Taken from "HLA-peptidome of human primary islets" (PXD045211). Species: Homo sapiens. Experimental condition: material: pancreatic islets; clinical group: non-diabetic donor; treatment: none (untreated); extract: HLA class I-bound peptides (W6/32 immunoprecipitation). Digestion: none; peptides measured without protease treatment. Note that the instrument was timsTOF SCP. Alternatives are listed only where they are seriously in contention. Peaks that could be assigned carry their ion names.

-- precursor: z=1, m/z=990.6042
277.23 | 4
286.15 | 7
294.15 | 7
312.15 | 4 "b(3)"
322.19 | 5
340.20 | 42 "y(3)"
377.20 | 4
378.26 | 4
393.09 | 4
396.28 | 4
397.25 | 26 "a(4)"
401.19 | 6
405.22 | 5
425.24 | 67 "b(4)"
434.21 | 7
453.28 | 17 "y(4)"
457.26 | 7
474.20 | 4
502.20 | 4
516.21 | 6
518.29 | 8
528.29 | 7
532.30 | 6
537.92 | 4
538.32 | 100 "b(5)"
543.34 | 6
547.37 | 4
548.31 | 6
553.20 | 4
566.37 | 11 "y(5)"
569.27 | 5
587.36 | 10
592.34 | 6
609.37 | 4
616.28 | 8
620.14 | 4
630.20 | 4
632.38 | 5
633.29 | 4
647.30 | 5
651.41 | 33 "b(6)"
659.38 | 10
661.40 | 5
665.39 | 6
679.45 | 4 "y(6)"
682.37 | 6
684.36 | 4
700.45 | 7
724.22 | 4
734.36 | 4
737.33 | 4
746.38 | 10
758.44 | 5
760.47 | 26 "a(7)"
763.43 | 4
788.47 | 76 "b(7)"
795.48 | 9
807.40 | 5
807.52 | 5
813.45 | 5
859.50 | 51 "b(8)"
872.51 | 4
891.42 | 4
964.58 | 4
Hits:
  (pyro)-QTVLLLHAL (confidence 99%)
Mods: cyclisation to pyroglutamate on the N-terminus; Formula: C47H79N11O12; Error: +6.0 ppm; Bond coverage: 6 of 8; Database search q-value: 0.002; Taxon: Homo sapiens; Neutral mass: 989.597 Da; Residues whose order the peaks leave open: Q1-V3